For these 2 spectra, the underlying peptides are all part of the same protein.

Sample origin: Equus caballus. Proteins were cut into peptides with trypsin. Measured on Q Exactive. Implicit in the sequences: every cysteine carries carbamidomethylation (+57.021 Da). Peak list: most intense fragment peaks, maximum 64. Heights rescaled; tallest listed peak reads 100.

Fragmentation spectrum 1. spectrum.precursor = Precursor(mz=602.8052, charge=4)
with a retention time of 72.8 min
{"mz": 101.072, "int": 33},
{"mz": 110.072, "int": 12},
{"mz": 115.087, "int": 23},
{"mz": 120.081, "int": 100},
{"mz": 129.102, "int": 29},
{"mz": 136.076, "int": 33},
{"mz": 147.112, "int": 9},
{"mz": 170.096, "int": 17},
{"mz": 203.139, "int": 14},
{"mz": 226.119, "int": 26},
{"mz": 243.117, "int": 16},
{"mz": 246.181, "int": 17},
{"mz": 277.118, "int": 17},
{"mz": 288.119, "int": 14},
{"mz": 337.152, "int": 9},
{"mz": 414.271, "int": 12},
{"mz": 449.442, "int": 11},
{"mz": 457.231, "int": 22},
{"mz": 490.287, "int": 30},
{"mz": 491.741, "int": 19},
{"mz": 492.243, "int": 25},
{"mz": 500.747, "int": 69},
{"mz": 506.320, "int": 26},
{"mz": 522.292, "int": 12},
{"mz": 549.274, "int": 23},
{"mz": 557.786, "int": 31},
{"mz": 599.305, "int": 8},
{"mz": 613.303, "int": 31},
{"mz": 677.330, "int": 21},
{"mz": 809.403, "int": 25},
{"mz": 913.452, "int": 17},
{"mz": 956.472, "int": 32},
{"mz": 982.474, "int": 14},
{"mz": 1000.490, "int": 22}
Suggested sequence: IRVHYEDSPQQVFSAEFEVK (near certain)
Annotated peaks: imm F (120.081) | b8^2 (500.747) | imm Y (136.076) | imm Q (101.072) | y8 (956.472) | b10^2 (613.303) | y1-18 (129.102) | b4 (506.320) | int PQ (226.119) | y7 (809.403) | b9^2 (549.274) | b7^2 (457.231) | b8 (1000.490) | b11^2 (677.330) | b8-18^2 (491.741) | y2 (246.181) | b7 (913.452) | int EF (277.118) | b8-18 (982.474) | int SAE (288.119) | imm H (110.072) | y4 (522.292) | y1 (147.112)

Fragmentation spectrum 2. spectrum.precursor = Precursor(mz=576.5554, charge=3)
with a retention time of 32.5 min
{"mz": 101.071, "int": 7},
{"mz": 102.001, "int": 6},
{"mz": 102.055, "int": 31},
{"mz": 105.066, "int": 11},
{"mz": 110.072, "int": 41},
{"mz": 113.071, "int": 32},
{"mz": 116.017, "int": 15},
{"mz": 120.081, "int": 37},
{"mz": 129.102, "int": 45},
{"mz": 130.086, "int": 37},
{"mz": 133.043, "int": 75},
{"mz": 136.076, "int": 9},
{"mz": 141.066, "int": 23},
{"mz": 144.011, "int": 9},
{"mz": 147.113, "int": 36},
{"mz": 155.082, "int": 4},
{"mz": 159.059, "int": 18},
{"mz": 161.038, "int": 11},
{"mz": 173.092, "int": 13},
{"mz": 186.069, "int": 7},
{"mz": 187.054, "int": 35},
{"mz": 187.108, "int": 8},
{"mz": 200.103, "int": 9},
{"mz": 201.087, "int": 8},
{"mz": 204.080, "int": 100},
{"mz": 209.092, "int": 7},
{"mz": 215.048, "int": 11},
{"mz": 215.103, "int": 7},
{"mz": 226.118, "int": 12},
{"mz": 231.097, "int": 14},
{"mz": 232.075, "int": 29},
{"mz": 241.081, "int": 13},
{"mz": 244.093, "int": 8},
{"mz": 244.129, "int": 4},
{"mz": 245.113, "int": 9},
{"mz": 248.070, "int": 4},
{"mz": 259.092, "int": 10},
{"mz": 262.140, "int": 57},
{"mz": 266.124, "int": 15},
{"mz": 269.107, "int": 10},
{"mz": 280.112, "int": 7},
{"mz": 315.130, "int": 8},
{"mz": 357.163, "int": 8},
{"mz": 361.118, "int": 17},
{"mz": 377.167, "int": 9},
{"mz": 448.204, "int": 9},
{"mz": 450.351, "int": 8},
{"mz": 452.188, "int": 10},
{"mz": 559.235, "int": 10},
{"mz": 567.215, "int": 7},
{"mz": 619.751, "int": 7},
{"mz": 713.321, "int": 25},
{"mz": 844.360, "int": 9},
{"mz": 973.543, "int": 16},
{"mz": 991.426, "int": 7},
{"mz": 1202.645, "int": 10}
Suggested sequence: CAEESCFMHQADDK (near certain)
Annotated peaks: a2 (204.080) | a1 (133.043) | y2 (262.140) | y1-18 (129.102) | imm H (110.072) | y1-17 (130.086) | imm F (120.081) | y1 (147.113) | imm E (102.055) | b2 (232.075) | y6 (713.321) | b3 (361.118) | int HQ (266.124) | int EE-28 (231.097) | int AE-28 (173.092) | int EE-18 (241.081) | y5-17 (559.235) | int MH (269.107) | int HQAD (452.188) | int EE (259.092) | y7 (844.360) | int QA (200.103) | y3 (377.167) | y2-17 (245.113) | y4 (448.204) | int QAD (315.130) | int AE (201.087) | y6^2 (357.163) | y8 (991.426) | imm Q (101.071) | y10^2 (619.751) | int SC (248.070) | y2-18 (244.129)

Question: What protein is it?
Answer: Complement C3 (C3, A0A9L0RG95).